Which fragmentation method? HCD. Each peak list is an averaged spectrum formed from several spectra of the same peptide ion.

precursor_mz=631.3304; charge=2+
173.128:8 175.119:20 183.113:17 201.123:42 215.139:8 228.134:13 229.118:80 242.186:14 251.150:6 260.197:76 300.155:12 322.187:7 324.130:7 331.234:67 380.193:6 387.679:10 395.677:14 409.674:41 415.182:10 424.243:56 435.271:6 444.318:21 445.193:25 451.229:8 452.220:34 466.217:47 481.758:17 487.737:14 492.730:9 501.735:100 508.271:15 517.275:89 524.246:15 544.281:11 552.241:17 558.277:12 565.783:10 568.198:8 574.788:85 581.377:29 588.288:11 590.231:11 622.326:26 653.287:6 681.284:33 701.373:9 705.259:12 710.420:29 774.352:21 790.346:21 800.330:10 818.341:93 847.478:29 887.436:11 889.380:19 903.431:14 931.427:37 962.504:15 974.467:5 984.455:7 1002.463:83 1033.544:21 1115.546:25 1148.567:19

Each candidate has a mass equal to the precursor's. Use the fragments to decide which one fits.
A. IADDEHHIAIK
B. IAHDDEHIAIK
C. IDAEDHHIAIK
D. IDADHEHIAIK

IDADHEHIAIK, listed as D. Matched b and y ions per candidate: 21 for A, 18 for B, 21 for C and 26 for D.

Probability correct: 99%
Assigned peaks:
201.123  a2
229.118  b2
242.186  y2-H2O
251.150  internal HI
260.197  y2
300.155  b3
322.187  internal HIA
324.130  internal ADH
331.234  y3
380.193  internal EHI
409.674  b7²⁺
415.182  b4
424.243  y7²⁺
435.271  internal HIAI
444.318  y4
451.229  internal EHIA
466.217  b8²⁺
481.758  y8²⁺
492.730  b9-H2O²⁺
501.735  b9²⁺
508.271  y9-H2O²⁺
517.275  y9²⁺
524.246  a5
552.241  b5
558.277  b10²⁺
565.783  y10-H2O²⁺
574.788  y10²⁺
581.377  y5
622.326  precursor-H2O²⁺
653.287  a6
681.284  b6
710.420  y6
790.346  a7
800.330  b7-H2O
818.341  b7
847.478  y7
903.431  a8
931.427  b8
962.504  y8
974.467  a9
984.455  b9-H2O
1002.463  b9
1033.544  y9
1115.546  b10
1148.567  y10